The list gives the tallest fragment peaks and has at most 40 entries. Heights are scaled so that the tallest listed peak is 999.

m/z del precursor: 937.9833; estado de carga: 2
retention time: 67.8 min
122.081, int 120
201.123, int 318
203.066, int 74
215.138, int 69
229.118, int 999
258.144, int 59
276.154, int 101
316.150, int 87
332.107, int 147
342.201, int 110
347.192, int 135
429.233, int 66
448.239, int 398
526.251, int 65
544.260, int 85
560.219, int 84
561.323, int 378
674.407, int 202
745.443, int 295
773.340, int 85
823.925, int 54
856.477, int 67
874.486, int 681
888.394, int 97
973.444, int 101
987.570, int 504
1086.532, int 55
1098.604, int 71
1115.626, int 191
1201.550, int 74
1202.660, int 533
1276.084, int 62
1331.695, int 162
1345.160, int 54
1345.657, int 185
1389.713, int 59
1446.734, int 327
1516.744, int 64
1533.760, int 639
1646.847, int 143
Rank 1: VEISDESQLEALLTAEK, 50%; else VEISDESQIEALLTAEK, 50%
Measured neutral mass: 1873.952 Da
Fragment matches (first sequence):
b2 229.118
y8 874.486
y14 1533.760
y11 1202.660
y9 987.570
y4 448.239
y5 561.323
y13 1446.734
a2 201.123
y7 745.443
y6 674.407
y10 1115.626
y12 1331.695
int. SDE 332.107
y15 1646.847
y3 347.192
b3 342.201
y2 276.154
b8 888.394
int. ISD 316.150
b5 544.260
int. SD 203.066
b11 1201.550
y10-NH3 1098.604
int. LT 215.138
y8-H2O 856.477
b4 429.233
b5-H2O 526.251
y14-NH3 1516.744
y2-H2O 258.144
y15^2+ 823.925

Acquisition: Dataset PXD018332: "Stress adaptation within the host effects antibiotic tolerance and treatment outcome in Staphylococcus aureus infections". This one is from Staphylococcus aureus. The digestion used trypsin. The mass spectrometer used for acquisition was Q Exactive.